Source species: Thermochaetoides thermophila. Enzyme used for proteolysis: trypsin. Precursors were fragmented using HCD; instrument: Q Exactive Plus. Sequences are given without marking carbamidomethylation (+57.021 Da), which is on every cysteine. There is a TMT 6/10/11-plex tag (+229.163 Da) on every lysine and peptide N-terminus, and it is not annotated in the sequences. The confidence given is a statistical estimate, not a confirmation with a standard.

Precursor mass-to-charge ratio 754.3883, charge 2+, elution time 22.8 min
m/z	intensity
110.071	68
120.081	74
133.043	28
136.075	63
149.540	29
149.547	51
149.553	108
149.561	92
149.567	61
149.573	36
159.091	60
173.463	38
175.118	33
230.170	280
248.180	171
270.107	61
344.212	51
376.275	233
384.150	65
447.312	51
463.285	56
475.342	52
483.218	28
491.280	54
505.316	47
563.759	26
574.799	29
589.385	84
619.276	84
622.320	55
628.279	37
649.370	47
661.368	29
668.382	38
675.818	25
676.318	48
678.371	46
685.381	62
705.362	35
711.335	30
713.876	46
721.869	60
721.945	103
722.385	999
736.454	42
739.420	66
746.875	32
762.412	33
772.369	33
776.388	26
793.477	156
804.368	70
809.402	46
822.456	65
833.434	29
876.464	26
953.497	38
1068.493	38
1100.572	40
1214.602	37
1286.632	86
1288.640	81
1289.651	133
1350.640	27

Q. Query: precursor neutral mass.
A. The value is 1506.762 Da, the product of (m/z − 1.00728) and 2.

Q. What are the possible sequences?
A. NFMM(+15.99)AYEK (confidence 98%)

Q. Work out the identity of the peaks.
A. 722.385 -> y4-NH3, 230.170 -> intact tag, 376.275 -> y1, 120.081 -> immonium F, 739.420 -> y4, 822.456 -> y5-CH4SO, 136.075 -> immonium Y, 463.285 -> a2, 622.320 -> b3, 491.280 -> b2, 344.212 -> b1, 505.316 -> y2, 668.382 -> y3, 953.497 -> y6-CH4SO, 1068.493 -> b7-CH4SO, 705.362 -> b4-CH4SO

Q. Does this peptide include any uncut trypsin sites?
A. No missed sites.